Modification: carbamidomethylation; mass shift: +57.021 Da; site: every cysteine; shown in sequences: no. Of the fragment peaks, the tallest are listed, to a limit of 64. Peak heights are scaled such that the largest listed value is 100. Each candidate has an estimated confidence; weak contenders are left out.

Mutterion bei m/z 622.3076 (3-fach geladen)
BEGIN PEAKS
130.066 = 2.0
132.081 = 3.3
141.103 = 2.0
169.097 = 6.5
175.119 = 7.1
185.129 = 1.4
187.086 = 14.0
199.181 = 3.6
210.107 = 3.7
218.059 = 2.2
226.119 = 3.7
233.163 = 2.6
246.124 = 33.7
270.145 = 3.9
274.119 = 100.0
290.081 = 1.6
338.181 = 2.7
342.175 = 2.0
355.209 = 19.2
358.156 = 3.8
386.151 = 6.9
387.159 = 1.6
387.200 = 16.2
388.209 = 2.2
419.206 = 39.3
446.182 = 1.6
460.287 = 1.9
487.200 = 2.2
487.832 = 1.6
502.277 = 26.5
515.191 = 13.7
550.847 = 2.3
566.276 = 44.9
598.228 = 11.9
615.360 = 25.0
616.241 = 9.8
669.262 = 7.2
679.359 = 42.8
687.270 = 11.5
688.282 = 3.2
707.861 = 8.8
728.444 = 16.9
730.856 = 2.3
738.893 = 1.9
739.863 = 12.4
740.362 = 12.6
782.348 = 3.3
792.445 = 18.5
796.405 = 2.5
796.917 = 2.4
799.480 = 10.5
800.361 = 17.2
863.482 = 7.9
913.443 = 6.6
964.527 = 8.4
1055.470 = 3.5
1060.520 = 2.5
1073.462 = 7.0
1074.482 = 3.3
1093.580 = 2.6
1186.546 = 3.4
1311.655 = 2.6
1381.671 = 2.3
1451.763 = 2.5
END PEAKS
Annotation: 175.119 = y1 | 419.206 = y3 | 210.107 = y3 2+ | 566.276 = y4 | 679.359 = y5 | 792.445 = y6 | 863.482 = y7 | 964.527 = y8 | 1093.580 = y9 | 1381.671 = y12 | 739.863 = y13 2+ | 796.405 = y14 2+ | 274.119 = b2 | 387.200 = b3 | 1073.462 = b10 | 1186.546 = b11 | 355.209 = y3-CH4SO | 502.277 = y4-CH4SO | 615.360 = y5-CH4SO | 728.444 = y6-CH4SO | 388.209 = y6-NH3 2+ | 799.480 = y7-CH4SO | 707.861 = y13-CH4SO 2+ | 730.856 = y13-H2O 2+ | 1055.470 = b10-H2O | 246.124 = a2 | 141.103 = internal PA-CO | 169.097 = internal PA | 185.129 = internal AI | 218.059 = internal GC | 226.119 = internal PAG | 290.081 = internal CE | 386.151 = internal PAGC | 515.191 = internal PAGCE | 616.241 = internal PAGCET | 740.362 = y13 2+ 13C
Best candidate: SWLPAGCETAILFPM[Oxidation]R [firm, 99%]
Mods: oxidation on M15 | Chemical formula: C84H129N21O23S2 | Error: -0.1 ppm | Organism: Homo sapiens

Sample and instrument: Source organism: Homo sapiens. Experimental condition: strain: OVCAR5; material: exosomes from cell culture; health: epithelial ovarian cancer; method: Q Exactive LC-MS/MS. The protease used was trypsin. Ions fragmented via HCD.